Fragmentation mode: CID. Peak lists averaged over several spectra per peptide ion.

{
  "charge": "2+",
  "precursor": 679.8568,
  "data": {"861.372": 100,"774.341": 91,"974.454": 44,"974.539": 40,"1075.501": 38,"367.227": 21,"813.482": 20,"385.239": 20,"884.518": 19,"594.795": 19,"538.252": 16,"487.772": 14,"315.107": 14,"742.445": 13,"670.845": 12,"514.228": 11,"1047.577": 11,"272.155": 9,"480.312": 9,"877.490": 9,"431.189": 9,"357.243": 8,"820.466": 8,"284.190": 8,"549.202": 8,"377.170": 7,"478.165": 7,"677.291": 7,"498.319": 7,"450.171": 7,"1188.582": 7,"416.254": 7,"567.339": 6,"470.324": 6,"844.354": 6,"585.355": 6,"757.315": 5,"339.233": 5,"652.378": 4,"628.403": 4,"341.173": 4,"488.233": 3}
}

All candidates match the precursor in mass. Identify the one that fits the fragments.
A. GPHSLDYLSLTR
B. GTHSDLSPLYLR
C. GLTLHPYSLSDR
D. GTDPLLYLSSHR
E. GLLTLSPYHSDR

Choice E, GLLTLSPYHSDR. Matched ions (b and y): 0 for A, 0 for B, 6 for C, 1 for D and 15 for E.

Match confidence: 0.99
Peak identities:
- y3, 377.170
- y4, 514.228
- y5, 677.291
- y6, 774.341
- y7, 861.372
- y7++, 431.189
- y8, 974.454
- y9, 1075.501
- y9++, 538.252
- y10, 1188.582
- y10++, 594.795
- b3, 284.190
- b4, 385.239
- b5, 498.319
- b6, 585.355
- y6-NH3, 757.315
- b4-H2O, 367.227
- b5-H2O, 480.312
- b6-H2O, 567.339
- a4, 357.243
- a5, 470.324
- prec-H2O++, 670.845